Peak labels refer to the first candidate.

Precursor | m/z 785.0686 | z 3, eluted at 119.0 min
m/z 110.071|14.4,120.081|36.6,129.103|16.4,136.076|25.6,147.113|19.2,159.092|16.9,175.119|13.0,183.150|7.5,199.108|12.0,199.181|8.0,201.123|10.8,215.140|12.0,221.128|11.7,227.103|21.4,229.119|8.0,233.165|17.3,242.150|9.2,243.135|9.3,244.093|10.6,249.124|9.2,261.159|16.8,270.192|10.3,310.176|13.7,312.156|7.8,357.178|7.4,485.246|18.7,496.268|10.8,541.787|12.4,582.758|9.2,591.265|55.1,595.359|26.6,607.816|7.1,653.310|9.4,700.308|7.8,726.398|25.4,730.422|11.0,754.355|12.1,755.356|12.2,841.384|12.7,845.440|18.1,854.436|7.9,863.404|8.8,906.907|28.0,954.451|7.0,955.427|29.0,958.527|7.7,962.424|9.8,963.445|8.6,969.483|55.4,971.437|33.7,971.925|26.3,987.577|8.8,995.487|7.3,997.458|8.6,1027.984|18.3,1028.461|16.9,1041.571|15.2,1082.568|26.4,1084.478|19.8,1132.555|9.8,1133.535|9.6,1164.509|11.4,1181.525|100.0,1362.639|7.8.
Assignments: F immonium 120.081; Y immonium 136.076; W immonium 159.092; y1+ 175.119; internal PE-CO 199.108; internal EV-CO 201.123; internal IT 215.140; internal PE 227.103; internal EV 229.119; a2+ 233.165; internal LQ 242.150; internal EN 244.093; b2+ 261.159; internal QEV 357.178; y9-NH3++ 582.758; y9++ 591.265; y4+ 653.310; b6+ 730.422; y5+ 754.355; y6+ 841.384; b7+ 845.440; y7+ 955.427; b8+ 958.527; b9-H2O+ 1041.571; y8+ 1084.478; y9-NH3+ 1164.509; y9+ 1181.525
Proposed peptides:
* FILQEVDITLPENSTWYER, 99%
Modifications: none
Chemical formula: C108H161N25O34
Precursor mass error: +8.6 ppm
Intensity explained: 49%
Bond coverage: 11 of 18
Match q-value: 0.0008
Protein match: Glutaredoxin-like protein (C18h5orf63, A0ABK0LN56)
Protein's organism: Rattus norvegicus
Observed mass: 2352.184 Da

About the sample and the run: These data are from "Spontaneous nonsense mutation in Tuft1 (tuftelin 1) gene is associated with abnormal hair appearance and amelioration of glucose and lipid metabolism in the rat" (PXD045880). Origin (species): Rattus norvegicus. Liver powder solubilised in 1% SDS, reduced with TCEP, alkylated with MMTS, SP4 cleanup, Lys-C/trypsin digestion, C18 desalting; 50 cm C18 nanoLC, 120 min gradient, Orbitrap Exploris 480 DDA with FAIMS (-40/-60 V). Experimental condition: strain: BXH6 recombinant inbred; material: liver; genotype: wild type. For digestion, trypsin was used. Peptides were fragmented with HCD and the spectra were recorded on Orbitrap Exploris 480.